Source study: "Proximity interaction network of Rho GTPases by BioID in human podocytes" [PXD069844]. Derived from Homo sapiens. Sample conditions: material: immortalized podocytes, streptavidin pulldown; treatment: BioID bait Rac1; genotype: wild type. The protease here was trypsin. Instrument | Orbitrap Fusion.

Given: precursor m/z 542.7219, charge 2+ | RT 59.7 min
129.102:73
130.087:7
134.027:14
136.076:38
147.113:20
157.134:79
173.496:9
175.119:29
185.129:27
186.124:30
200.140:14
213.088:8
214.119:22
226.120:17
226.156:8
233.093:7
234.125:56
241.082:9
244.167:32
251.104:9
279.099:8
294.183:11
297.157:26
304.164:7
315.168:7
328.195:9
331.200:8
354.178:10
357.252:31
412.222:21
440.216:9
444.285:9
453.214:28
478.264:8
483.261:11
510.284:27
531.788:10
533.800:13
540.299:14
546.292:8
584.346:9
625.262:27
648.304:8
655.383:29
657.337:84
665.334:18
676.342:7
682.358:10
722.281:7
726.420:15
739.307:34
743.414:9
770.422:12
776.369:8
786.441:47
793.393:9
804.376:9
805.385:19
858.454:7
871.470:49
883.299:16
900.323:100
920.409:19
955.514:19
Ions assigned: [(900.323, "y7"), (157.134, "a2"), (136.076, "Imm-Y"), (739.307, "y6"), (175.119, "y1"), (453.214, "y3"), (185.129, "b2"), (625.262, "y5"), (883.299, "y7-17"), (722.281, "y6-17")]
Plausible peptides:
* ALC[+58.0055]NGDYDR [near certain, 99%]
Modified residues: carboxymethylation on C3; Calculated monoisotopic mass: 1083.4291 Da; Precursor mass error: +0.1 ppm; Bonds covered: 5 of 8; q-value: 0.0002; Observed mass: 1083.429 Da; Order taken from the database: A1-L2, G5-D6, Y7-D8